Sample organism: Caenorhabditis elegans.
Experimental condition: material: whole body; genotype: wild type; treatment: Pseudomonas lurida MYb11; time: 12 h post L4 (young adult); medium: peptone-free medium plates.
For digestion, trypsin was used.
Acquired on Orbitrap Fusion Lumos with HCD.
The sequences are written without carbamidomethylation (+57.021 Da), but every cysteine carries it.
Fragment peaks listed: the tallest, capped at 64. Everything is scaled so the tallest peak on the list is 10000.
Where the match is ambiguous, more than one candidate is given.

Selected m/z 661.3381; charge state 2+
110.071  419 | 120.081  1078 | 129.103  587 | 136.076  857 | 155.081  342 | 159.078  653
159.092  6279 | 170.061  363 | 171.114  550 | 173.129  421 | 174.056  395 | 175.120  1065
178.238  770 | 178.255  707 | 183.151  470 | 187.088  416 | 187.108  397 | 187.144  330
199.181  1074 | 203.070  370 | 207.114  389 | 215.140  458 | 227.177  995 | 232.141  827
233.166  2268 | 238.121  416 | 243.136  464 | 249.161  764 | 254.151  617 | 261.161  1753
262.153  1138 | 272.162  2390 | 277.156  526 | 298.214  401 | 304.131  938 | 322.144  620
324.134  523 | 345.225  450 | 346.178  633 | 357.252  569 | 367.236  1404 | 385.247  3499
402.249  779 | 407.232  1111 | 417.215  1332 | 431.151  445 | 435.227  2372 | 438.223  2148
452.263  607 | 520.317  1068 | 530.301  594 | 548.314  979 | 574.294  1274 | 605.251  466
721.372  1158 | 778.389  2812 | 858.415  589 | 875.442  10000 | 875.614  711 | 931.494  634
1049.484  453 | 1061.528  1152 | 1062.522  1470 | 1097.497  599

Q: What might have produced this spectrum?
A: FLWPGFGDNIR
P(correct): 99%

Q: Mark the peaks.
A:
120.081	imm. F
155.081	int. PG
159.092	imm. W
175.120	y1
233.166	a2
261.161	b2
402.249	y3
438.223	y8++
574.294	y5
721.372	y6
778.389	y7
858.415	y8-NH3
875.442	y8
1061.528	y9

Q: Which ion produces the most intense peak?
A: The peak at m/z 875.442 is the ion y8, which here means the last 8 residues (PGFGDNIR), charge 1+.

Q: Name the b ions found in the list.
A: b2.

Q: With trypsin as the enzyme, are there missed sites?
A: The peptide contains none.

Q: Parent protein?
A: Phosphoenolpyruvate carboxykinase [GTP] (pck-2, O02286), residues 556 to 566 (shared; other genes: 1).